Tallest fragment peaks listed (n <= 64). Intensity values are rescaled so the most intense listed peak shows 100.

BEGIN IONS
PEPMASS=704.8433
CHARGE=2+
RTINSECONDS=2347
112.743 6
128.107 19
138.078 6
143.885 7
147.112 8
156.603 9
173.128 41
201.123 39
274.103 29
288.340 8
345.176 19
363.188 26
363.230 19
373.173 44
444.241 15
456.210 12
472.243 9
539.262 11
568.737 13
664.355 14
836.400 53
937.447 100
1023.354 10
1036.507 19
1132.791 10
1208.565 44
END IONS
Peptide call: VTGDVTGDTTVSEK
Est. probability: 0.99
PTMs: none
Chemical formula: C57H97N15O26
Error: -0.6 ppm
Intensity explained: 78%
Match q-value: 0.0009
Termini: one end was not made by the enzyme
Peak identities:
y1: 147.112
a2: 173.128
b2: 201.123
int TGD: 274.103
y3-H2O: 345.176
y3: 363.188
b4: 373.173
y4-H2O: 444.241
b5: 472.243
y6: 664.355
y8: 836.400
y9: 937.447
y10: 1036.507
y12: 1208.565

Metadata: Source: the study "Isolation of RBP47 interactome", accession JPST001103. Sample from Arabidopsis thaliana. Conditions of this sample: material: leaf; extract: anti-GFP immunoprecipitate, on-bead tryptic digest. Protease used: trypsin. The peptides were measured on LTQ Orbitrap.